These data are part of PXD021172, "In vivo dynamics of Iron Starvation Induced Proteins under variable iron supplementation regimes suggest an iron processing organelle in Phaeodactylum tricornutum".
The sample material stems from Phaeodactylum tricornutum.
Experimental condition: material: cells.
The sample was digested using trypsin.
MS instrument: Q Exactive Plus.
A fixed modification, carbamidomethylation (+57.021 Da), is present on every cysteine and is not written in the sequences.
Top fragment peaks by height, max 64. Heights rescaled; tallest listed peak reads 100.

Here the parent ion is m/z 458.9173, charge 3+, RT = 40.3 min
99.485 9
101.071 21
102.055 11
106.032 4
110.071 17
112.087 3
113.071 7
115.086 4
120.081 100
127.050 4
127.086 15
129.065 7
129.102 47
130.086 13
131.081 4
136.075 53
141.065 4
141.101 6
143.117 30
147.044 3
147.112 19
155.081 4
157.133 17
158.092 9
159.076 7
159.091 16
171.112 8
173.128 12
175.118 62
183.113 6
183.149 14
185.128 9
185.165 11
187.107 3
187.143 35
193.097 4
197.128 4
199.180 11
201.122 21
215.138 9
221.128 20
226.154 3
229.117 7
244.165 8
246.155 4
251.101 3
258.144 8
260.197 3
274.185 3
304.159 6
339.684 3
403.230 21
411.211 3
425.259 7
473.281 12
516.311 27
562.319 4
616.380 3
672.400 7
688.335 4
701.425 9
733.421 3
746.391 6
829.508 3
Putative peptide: TFQGPATGVIVER, probability 90%
Elemental formula: C61H99N17O19; Calculated mass: 1373.7303 Da; Precursor mass error: -0.2 ppm; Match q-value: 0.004; From protein: Ribulose bisphosphate carboxylase large chain (rbcL, Q9TK52); Position in protein: 151-163; Order taken from the database: T1-T7, G8-V9
Explained peaks: 101.071 is Imm-Q, 102.055 is Imm-E, 112.087 is Imm-R-NH3, 120.081 is Imm-F, 158.092 is y1-NH3, 175.118 is y1, 221.128 is a2, 258.144 is internal-TGV, 304.159 is y2, 403.230 is y3, 516.311 is y4, 672.400 is y6